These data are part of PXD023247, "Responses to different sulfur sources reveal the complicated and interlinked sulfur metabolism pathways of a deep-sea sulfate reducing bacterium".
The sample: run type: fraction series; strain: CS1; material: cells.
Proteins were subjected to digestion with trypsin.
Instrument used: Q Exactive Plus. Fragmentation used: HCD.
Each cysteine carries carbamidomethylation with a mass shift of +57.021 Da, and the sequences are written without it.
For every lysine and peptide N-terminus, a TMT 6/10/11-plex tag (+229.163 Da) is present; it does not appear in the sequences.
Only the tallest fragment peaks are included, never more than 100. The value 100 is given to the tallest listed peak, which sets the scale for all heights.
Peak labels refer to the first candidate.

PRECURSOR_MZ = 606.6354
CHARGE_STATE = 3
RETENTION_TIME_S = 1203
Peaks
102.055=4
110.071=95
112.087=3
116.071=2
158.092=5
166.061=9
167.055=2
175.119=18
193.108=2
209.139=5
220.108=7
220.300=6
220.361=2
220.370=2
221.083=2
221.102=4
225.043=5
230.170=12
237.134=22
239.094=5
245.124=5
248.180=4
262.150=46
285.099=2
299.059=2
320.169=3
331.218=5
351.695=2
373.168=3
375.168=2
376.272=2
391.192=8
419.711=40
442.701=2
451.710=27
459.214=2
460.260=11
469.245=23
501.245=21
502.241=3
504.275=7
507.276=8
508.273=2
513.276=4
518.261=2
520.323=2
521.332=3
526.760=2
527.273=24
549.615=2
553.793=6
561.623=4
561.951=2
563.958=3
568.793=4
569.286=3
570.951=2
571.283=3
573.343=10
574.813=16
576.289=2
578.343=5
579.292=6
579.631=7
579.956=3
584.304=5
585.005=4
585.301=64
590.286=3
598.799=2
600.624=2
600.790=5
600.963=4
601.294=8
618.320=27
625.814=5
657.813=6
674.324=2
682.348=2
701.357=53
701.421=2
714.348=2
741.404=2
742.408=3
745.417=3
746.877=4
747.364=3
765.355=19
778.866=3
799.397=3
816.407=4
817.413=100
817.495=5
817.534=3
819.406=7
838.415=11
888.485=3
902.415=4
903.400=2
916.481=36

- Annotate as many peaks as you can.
  y(1) = 175.12 | y(2) = 262.15 | y(3) = 391.19 | y(4) = 504.28 | y(5) = 618.32 | y(6) = 765.36 | y(7) = 902.42 | y(7)²⁺ = 451.71 | y(8)²⁺ = 501.25 | b(1) = 331.22 | b(2) = 460.26 | b(3) = 573.34 | b(5) = 817.41 | b(6) = 916.48 | b(7)²⁺ = 527.27 | b(8)²⁺ = 600.79 | b(9)²⁺ = 657.81 | b(10)²⁺ = 714.35 | y(1)-NH3 = 158.09 | y(2)-NH3 = 245.12 | y(5)-NH3 = 601.29 | y(6)-CH4SO = 701.36 | y(7)-CH4SO = 838.42 | y(7)-CH4SO²⁺ = 419.71 | y(7)-H2O²⁺ = 442.70 | y(8)-CH4SO²⁺ = 469.25 | b(5)-H2O = 799.40 | a(6) = 888.49 | prec-CH4SO³⁺ = 585.30 | prec-NH3³⁺ = 600.96 | int VH-CO = 209.14 | int VH = 237.13 | int HM[Oxidation] = 285.10 | int M[Oxidation]NI = 375.17 | imm. E = 102.06 | imm. H = 110.07 | imm. R-NH3 = 112.09 | intact tag = 230.17

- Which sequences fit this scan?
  {"TELEDVHM[Oxidation]NIESR": 0.99}